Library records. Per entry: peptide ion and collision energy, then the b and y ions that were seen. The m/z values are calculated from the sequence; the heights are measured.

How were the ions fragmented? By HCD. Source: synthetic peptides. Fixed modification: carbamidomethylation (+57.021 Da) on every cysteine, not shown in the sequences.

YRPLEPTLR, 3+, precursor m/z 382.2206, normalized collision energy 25
175.119	8	y_1
243.655	50	y_4^2
265.658	1	b_4^2
288.203	7	y_2
320.172	15	b_2
330.179	21	b_5^2
389.251	22	y_3
417.224	3	b_3
486.303	100	y_4
491.296	1	y_8^2
530.309	49	b_4
615.346	2	y_5
659.351	30	b_5

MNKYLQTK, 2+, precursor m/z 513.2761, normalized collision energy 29
147.113	34	y_1
246.091	36	b_2
248.160	28	y_2
374.186	7	b_3
376.219	17	y_3
390.734	30	y_6^2
447.756	63	y_7^2
489.303	38	y_4
537.249	11	b_4
652.366	100	y_5
780.461	77	y_6
894.504	46	y_7

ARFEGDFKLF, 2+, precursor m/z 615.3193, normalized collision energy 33
166.086	16	y_1
228.146	2	b_2
279.170	14	y_2
407.265	4	y_3
476.238	3	b_8^2
504.257	7	b_4
532.780	57	b_9^2
554.334	2	y_4
561.278	4	b_5
676.305	100	b_6
823.373	64	b_7
951.468	38	b_8

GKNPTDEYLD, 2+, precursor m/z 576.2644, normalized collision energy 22
134.045	28	y_1
186.124	38	b_2
247.129	58	y_2
300.167	14	b_3
371.672	2	b_7^2
410.192	6	y_3
453.204	25	b_8^2
498.267	12	b_5
509.746	69	b_9^2
539.235	5	y_4
613.294	11	b_6
654.262	3	y_5
742.337	19	b_7
852.362	20	y_7
905.400	100	b_8
966.405	12	y_8
1018.484	30	b_9

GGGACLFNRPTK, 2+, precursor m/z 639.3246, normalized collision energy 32
147.113	19	y_1
172.072	38	b_3
243.109	38	b_4
248.160	5	y_2
345.213	29	y_3
403.139	22	b_5
438.259	3	y_7^2
467.222	2	b_9^2
501.314	17	y_4
516.224	10	b_6
518.274	36	y_8^2
553.792	16	y_9^2
566.272	2	b_11^2
582.303	23	y_10^2
610.814	14	y_11^2
615.357	45	y_5
663.292	3	b_7
762.426	100	y_6
875.510	61	y_7
933.436	17	b_9
1035.540	53	y_8
1106.578	4	y_9
1131.536	5	b_11
1163.599	2	y_10

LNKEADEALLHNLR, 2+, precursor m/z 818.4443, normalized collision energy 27
402.246	20	y_3
485.272	20	b_4
539.305	60	y_4
652.389	40	y_5
671.336	20	b_6
704.881	100	y_12^2
761.902	40	y_13^2
836.510	40	y_7
965.553	40	y_8
1080.580	40	y_9
1097.584	20	b_10
1151.617	60	y_10
1280.659	60	y_11

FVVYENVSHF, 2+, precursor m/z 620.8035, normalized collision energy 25
247.144	71	b_2
303.145	7	y_2
346.213	17	b_3
390.177	10	y_3
448.201	2	y_7^2
489.246	3	y_4
497.735	12	y_8^2
509.276	2	b_4
538.264	1	b_9^2
547.269	1	y_9^2
603.289	11	y_5
732.331	25	y_6
895.394	67	y_7
994.463	100	y_8
1093.531	4	y_9

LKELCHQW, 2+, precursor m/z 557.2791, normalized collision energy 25
205.097	13	y_1
242.186	47	b_2
333.156	18	y_2
371.229	21	b_3
391.205	2	b_6^2
455.234	72	b_7^2
470.215	20	y_3
484.313	9	b_4
500.737	63	y_7^2
630.245	28	y_4
644.344	9	b_5
743.329	25	y_5
781.403	30	b_6
872.372	100	y_6
909.461	13	b_7
1000.467	4	y_7

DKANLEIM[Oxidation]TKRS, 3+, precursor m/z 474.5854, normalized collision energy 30
244.129	17	b_2
262.151	4	y_2
315.166	10	b_3
319.668	15	y_5^2
336.172	4	b_6^2
376.210	27	y_6^2
390.246	7	y_3
429.209	10	b_4
440.731	8	y_7^2
491.294	41	y_4
497.273	20	y_8^2
542.293	12	b_5
554.295	33	y_9^2
580.803	10	b_10^2
589.814	100	y_10^2
638.329	28	y_5
671.336	25	b_6
751.413	25	y_6
784.420	8	b_7
880.456	18	y_7